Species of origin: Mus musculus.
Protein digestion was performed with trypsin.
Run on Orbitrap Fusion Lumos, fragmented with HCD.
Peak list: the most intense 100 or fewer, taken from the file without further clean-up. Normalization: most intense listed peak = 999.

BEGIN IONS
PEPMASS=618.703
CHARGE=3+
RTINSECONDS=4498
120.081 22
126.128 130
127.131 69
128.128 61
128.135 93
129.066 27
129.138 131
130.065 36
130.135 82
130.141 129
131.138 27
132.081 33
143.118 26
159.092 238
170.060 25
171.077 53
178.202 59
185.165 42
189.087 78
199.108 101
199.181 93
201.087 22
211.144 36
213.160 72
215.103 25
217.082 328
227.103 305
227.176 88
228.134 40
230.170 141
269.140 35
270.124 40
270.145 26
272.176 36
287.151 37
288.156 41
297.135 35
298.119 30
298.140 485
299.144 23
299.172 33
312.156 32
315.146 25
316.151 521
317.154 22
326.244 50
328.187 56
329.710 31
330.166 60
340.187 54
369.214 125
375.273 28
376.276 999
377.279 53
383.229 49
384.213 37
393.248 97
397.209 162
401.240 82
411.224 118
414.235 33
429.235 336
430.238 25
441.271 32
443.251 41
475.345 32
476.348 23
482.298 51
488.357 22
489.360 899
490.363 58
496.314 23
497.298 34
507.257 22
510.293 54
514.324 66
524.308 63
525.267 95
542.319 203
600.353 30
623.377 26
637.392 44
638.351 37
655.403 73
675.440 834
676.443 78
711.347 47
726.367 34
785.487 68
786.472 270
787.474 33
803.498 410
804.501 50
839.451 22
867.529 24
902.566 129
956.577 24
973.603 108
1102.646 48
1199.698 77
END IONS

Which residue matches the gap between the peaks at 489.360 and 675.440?
The match is tryptophan (W): gap 186.080, residue mass 186.079.

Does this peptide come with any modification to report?
Yes. To be listed: a TMT 6/10/11-plex tag on K14.

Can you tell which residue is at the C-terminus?
Lysine, K.

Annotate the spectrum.
reporter ion 126.128 | reporter ion 127.131 | reporter ion 128.128 | reporter ion 128.135 | reporter ion 129.138 | reporter ion 130.135 | reporter ion 130.141 | reporter ion 131.138 | imm W 159.092 | int(VL-CO) 185.165 | a2 189.087 | int(PE-CO) 199.108 | int(LI-CO) 199.181 | int(EA) 201.087 | int(LP) 211.144 | int(VL) 213.160 | int(DV) 215.103 | b2 217.082 | int(PE) 227.103 | int(LI) 227.176 | int(VQ) 228.134 | cleaved tag 230.170 | int(QW-CO) 287.151 | a3 288.156 | b3-H2O 298.140 | b3-H2O isotope 299.144 | int(AVQ) 299.172 | int(QW) 315.146 | b3 316.151 | b3 isotope 317.154 | int(VLI) 326.244 | int(DVL) 328.187 | y3-NH3 2+ 329.710 | int(LPE) 340.187 | y1 376.276 | y1 isotope 377.279 | int(PEAV) 397.209 | a4 401.240 | b4-H2O 411.224 | b4 429.235 | b4 isotope 430.238 | int(DVLI) 441.271 | y2 489.360 | y2 isotope 490.363 | a5 514.324 | b5-H2O 524.308 | int(PEAVQ) 525.267 | b5 542.319 | y8 2+ 600.353 | b6-H2O 637.392 | b6 655.403 | y3 675.440 | y3 isotope 676.443 | int(PEAVQW) 711.347 | y4-H2O 785.487 | y4-NH3 786.472 | y4-NH3 isotope 787.474 | y4 803.498 | y4 isotope 804.501 | y5 902.566 | y6-NH3 956.577 | y6 973.603 | y7 1102.646 | y8 1199.698

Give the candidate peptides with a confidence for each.
TDVLILPEAVQWIK(tmt) (0.99)

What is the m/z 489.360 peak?
The peak at m/z 489.360 is assigned to y2, which represents the last 2 residues (IK), charge 1+.

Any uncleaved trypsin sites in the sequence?
No, none.

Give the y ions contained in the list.
y1, y2, y3, y4, y5, y6, y7 and y8.